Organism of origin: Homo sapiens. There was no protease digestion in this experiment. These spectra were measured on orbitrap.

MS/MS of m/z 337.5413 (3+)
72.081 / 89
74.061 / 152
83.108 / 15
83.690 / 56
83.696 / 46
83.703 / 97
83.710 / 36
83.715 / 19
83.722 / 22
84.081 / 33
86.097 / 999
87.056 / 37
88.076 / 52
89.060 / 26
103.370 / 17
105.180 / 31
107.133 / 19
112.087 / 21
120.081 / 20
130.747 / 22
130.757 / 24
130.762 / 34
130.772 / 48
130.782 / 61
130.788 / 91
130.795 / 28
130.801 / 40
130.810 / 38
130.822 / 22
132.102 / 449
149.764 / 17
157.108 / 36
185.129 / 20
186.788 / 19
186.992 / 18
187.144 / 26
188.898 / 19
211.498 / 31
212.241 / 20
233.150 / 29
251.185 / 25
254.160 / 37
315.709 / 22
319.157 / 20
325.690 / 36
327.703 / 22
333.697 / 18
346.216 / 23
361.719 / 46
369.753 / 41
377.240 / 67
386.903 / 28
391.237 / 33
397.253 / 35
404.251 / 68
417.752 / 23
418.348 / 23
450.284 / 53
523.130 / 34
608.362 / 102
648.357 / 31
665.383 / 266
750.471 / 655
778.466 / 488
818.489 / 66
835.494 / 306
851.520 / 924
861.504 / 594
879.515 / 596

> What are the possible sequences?
RPTPRGITL [0.98]

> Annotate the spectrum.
{"132.102": "y1", "233.150": "y2", "254.160": "b2", "608.362": "b5", "665.383": "b6", "778.466": "b7", "879.515": "b8", "648.357": "b6-NH3", "861.504": "b8-H2O", "750.471": "a7", "851.520": "a8", "74.061": "imm T", "86.097": "imm L/I", "112.087": "imm R-NH3"}

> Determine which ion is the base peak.
Ion: imm L/I. m/z: 86.097. Corresponds to the immonium ion of leucine or isoleucine.

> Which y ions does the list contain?
y1 and y2.